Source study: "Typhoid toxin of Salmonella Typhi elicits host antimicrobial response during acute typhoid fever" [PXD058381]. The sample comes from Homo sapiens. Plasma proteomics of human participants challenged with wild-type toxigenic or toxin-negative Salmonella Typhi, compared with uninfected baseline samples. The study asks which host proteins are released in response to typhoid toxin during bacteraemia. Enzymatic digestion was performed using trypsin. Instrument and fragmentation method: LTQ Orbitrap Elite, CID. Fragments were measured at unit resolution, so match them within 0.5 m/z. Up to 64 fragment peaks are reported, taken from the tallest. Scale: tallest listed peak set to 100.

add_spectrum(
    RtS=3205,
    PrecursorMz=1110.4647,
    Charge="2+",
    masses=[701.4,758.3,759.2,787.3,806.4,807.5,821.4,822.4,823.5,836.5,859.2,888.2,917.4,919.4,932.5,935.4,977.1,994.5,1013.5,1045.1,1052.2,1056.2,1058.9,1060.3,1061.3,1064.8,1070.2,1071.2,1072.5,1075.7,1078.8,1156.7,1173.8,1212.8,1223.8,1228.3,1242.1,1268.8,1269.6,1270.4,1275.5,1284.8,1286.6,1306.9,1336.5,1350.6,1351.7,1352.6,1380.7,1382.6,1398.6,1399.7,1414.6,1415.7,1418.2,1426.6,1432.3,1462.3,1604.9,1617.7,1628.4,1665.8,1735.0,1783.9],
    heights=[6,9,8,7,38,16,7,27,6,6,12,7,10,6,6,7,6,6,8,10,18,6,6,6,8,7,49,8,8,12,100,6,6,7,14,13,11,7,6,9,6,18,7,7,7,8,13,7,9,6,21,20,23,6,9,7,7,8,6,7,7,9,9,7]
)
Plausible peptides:
1. MHSM(ox)NGFMYGNQPGLTMC(cam)K | low, 40%
2. MHSMNGFMYGNQPGLTM(ox)C(cam)K | very low, 20%
3. M(ox)HSMNGFMYGNQPGLTMC(cam)K | very low, 20%
4. MHSMNGFM(ox)YGNQPGLTMC(cam)K | very low, 10%
The doubt is over which residue is modified.
Source protein: Ceruloplasmin (CP, P00450) | Position in protein: 620-638 | Precursor neutral mass: 2218.915 Da
Interpreted peaks under the best match: 806.4 is y(7), 1414.6 is b(12), 807.5 is y(7) isotope, 1045.1 is y(18)(2+), 917.4 is y(8)-NH3, 1268.8 is y(11), 821.4 is b(7), 1286.6 is b(11), 935.4 is b(8)-NH3, 1415.7 is b(12) isotope, 1382.6 is y(12)-NH3